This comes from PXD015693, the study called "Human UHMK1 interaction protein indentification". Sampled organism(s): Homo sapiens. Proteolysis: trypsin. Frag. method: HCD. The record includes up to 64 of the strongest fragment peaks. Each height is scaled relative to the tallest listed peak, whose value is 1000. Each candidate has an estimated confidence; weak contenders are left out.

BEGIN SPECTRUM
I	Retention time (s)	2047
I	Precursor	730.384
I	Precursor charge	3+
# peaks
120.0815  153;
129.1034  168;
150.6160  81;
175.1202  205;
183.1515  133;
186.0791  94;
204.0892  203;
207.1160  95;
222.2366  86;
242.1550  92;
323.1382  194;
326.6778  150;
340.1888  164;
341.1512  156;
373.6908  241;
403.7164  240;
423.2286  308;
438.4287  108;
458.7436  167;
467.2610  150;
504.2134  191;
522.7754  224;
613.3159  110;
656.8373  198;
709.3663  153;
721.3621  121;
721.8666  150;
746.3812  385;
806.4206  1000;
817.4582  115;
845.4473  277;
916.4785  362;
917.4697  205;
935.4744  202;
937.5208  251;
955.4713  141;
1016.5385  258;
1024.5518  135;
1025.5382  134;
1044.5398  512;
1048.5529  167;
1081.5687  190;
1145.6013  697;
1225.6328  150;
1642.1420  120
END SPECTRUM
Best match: [Formyl]-GHGRPAAAVAQPLEPGPGPPER (confidence 35%)
Fragment annotation: 175.12 (y1) | 326.68 (y6++) | 340.19 (internal-PLE) | 373.69 (b8++) | 403.72 (y8++) | 423.23 (b9++) | 458.74 (b10++) | 522.78 (b11++) | 709.37 (y7) | 746.38 (b8) | 806.42 (y8) | 845.45 (b9) | 916.48 (b10) | 917.47 (y9-H2O) | 935.47 (y9) | 1044.54 (b11) | 1048.55 (y10) | 1145.60 (y11)